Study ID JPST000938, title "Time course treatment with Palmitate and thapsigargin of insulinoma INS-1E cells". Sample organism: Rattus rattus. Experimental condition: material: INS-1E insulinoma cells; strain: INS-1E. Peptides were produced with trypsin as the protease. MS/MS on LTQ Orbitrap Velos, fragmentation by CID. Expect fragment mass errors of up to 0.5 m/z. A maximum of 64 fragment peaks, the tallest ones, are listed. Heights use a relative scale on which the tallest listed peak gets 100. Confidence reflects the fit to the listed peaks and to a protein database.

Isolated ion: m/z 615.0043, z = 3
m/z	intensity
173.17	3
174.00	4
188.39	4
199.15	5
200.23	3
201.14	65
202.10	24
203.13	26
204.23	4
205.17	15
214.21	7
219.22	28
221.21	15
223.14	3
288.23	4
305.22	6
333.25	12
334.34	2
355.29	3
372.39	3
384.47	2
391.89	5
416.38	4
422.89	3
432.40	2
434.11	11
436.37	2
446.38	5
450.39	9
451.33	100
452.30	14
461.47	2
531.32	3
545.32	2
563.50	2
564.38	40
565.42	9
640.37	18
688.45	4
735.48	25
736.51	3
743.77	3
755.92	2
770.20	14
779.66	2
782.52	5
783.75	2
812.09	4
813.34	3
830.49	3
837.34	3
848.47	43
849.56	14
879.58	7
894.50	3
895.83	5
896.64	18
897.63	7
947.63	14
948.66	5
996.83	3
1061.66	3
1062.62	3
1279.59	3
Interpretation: [+304.2054]-EADDIVNW[+31.9898]LK[+304.2054]
Est. probability: 90%
Modifications: an iTRAQ 8-plex tag on the N-terminus, dioxidation on W8 and an iTRAQ 8-plex tag on K10; Chemical formula: C68[13C]14H131N19[15N]2O26; Observed mass: 1841.991 Da; Order not fixed by the main ion series: A2-D4
Fragment ions: 451.33 is y1 | 848.47 is b5 | 564.38 is y2 | 735.48 is b4 | 896.64 is y4 | 640.37 is b8^2+ | 849.56 is b5 iso1 | 947.63 is b6 | 452.30 is y1 iso1 | 434.11 is b1 | 565.42 is y2 iso1 | 897.63 is y4 iso1 | 879.58 is y4-NH3 | 948.66 is b6 iso1 | 782.52 is y3 | 391.89 is y3^2+ | 1061.66 is b7 | 736.51 is b4 iso1 | 531.32 is b7^2+ | 1279.59 is b8 | 830.49 is b5-H2O | 1062.62 is b7 iso1